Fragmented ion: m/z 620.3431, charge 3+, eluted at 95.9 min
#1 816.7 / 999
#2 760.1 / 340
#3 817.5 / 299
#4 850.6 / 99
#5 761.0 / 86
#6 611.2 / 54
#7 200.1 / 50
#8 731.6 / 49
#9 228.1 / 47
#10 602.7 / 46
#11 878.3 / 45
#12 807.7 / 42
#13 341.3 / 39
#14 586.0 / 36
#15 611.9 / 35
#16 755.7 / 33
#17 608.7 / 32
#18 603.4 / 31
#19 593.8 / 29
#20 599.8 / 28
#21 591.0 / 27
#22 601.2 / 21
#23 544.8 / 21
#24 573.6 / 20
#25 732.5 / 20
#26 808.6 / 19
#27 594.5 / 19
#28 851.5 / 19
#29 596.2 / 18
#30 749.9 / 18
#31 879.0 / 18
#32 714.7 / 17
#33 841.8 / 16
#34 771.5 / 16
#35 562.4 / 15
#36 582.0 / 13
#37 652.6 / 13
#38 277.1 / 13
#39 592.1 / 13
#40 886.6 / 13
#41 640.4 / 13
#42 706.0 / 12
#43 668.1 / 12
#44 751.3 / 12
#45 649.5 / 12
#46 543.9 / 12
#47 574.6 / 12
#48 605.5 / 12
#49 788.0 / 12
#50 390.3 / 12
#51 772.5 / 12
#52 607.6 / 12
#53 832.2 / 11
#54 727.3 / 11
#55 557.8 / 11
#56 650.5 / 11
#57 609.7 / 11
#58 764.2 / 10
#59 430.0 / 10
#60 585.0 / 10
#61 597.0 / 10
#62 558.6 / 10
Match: NILGGTVFREPIIC(pam)QK, probability 70%
Fragment ions: 602.7 = y9++, 731.6 = y12++, 760.1 = y13++, 816.7 = y14++, 228.1 = b2+, 341.3 = b3+, 593.8 = y9-H2O++, 200.1 = a2+

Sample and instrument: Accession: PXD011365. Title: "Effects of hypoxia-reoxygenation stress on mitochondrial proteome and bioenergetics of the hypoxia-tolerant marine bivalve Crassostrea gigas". Source organism: Magallana gigas. The sample: material: gill mitochondria; extract: phosphoprotein-enriched mitochondrial proteins. The protease used was trypsin. Method used for fragmentation: CID. Fragment m/z values are accurate only to about 0.5.